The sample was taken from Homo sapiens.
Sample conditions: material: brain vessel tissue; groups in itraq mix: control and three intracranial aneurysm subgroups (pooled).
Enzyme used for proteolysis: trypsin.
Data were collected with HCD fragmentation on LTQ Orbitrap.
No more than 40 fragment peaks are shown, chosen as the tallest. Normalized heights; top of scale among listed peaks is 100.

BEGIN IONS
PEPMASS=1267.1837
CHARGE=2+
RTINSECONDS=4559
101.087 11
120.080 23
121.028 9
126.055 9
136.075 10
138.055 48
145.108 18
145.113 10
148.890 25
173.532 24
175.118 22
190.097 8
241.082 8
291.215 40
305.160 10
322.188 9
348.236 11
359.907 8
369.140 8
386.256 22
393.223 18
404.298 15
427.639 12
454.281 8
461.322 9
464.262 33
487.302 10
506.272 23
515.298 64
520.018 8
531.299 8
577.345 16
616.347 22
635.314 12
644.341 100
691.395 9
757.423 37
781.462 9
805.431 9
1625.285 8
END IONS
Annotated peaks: 175.12: y1, 322.19: y2, 393.22: y3, 464.26: y4, 577.35: y5, 691.40: y6, 805.43: y7, 386.26: b2, 515.30: b3, 644.34: b4, 757.42: b5, 305.16: y2-NH3, 487.30: a3, 616.35: a4, 120.08: imm. F, 145.11: cleaved tag
Putative peptide: (+144.10)-LQEEIQLK(+144.10)EEAENNLAAFR
Confidence: 99%
Next best: nothing close
Mods: an iTRAQ 4-plex tag on the N-terminus and an iTRAQ 4-plex tag on K8 | Elemental formula: C105[13C]6H181N29[15N]2O36 | Theoretical neutral mass: 2532.3428 Da | Precursor mass error: +4.0 ppm | Intensity explained: 55% | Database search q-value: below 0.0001 | Precursor neutral mass: 2532.353 Da | Stretches of unproven order: L1-Q2, Q6-E12